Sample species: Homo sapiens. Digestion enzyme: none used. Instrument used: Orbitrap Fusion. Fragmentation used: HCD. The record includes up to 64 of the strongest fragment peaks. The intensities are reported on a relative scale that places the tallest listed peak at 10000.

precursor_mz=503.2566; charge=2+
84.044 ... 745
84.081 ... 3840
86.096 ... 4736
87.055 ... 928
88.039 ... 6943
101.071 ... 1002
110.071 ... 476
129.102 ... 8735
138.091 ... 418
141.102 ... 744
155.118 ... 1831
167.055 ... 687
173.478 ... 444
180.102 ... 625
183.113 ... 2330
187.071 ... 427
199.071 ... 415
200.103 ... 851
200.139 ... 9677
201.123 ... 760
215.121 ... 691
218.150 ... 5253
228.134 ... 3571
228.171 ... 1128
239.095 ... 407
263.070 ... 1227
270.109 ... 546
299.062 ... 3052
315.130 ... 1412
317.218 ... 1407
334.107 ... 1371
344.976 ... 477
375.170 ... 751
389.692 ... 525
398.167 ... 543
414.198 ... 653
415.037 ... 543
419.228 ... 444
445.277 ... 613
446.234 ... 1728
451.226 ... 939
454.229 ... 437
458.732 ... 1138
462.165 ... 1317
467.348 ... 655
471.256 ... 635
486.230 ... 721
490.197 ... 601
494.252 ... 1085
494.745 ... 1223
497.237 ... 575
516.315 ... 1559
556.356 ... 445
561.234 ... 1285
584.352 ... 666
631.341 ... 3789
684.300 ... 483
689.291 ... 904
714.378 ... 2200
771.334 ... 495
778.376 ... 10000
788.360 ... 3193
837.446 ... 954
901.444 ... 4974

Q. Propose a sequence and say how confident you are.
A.
- NLM[Oxidation]DAQVKA 99%

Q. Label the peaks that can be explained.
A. 84.044 -> imm. Q-NH3, 84.081 -> imm. K-NH3, 86.096 -> imm. L/I, 87.055 -> a1, 88.039 -> imm. D, 101.071 -> imm. Q, 187.071 -> int DA, 200.103 -> int AQ, 200.139 -> a2, 201.123 -> y2-NH3, 218.150 -> y2, 228.134 -> b2, 228.171 -> int VK, 263.070 -> int M[Oxidation]D, 315.130 -> int DAQ, 317.218 -> y3, 334.107 -> int M[Oxidation]DA, 375.170 -> b3, 389.692 -> y7++, 414.198 -> int DAQV, 445.277 -> y4, 446.234 -> y8++, 458.732 -> b8++, 462.165 -> int M[Oxidation]DAQ, 471.256 -> p-CH4SO++, 490.197 -> b4, 494.252 -> p-H2O++, 494.745 -> p-NH3++, 497.237 -> b5-CH4SO, 516.315 -> y5, 561.234 -> b5, 631.341 -> y6, 689.291 -> b6, 714.378 -> y7-CH4SO, 771.334 -> b7-NH3, 778.376 -> y7, 788.360 -> b7

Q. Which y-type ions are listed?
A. y2, y3, y4, y5, y6, y7 and y8.

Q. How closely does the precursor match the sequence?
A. With a calculated m/z of 503.2553, the error comes to +2.5 ppm.

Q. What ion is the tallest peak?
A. The signal at m/z 778.376 is annotated y7: the last 7 residues (MDAQVKA), charge 1+.

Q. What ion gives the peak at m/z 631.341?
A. The identity of the m/z 631.341 peak is y6: the last 6 residues (DAQVKA), charge 1+.